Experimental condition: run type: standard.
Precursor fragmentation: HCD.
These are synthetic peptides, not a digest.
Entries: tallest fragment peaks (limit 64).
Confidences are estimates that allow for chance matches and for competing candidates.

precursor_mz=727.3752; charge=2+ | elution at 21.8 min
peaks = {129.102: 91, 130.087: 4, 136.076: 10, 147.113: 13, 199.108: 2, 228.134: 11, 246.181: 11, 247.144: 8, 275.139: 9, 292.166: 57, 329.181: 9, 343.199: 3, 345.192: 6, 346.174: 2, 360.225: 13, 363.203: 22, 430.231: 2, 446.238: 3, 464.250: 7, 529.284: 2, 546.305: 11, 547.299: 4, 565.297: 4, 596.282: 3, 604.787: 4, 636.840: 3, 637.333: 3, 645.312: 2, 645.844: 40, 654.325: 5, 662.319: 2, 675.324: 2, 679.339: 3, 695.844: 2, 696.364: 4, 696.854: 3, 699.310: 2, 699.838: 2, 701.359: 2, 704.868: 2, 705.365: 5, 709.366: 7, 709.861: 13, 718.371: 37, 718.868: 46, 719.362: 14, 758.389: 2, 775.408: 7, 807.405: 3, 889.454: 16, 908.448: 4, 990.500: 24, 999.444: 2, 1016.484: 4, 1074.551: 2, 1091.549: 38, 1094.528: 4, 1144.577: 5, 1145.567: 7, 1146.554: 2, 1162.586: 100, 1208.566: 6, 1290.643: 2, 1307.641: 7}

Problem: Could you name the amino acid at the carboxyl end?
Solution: K (lysine).

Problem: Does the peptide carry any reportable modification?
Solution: None to report.

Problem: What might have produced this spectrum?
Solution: YKATTNQTWNVK, probability 0.99

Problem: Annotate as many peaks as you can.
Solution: 147.113 [y1+] | 246.181 [y2+] | 360.225 [y3+] | 546.305 [y4+] | 775.408 [y6+] | 889.454 [y7+] | 990.500 [y8+] | 1091.549 [y9+] | 1162.586 [y10+] | 645.844 [y11++] | 292.166 [b2+] | 363.203 [b3+] | 464.250 [b4+] | 565.297 [b5+] | 679.339 [b6+] | 807.405 [b7+] | 908.448 [b8+] | 1094.528 [b9+] | 1208.566 [b10+] | 604.787 [b10++] | 1307.641 [b11+] | 654.325 [b11++] | 129.102 [y1-H2O+] | 130.087 [y1-NH3+] | 343.199 [y3-NH3+] | 758.389 [y6-NH3+] | 1144.577 [y10-H2O+] | 1145.567 [y10-NH3+] | 636.840 [y11-H2O++] | 637.333 [y11-NH3++] | 275.139 [b2-NH3+] | 345.192 [b3-H2O+] | 346.174 [b3-NH3+] | 446.238 [b4-H2O+] | 662.319 [b6-NH3+] | 645.312 [b11-H2O++] | 718.371 [precursor-H2O++] | 718.868 [precursor-NH3++] | 136.076 [imm Y]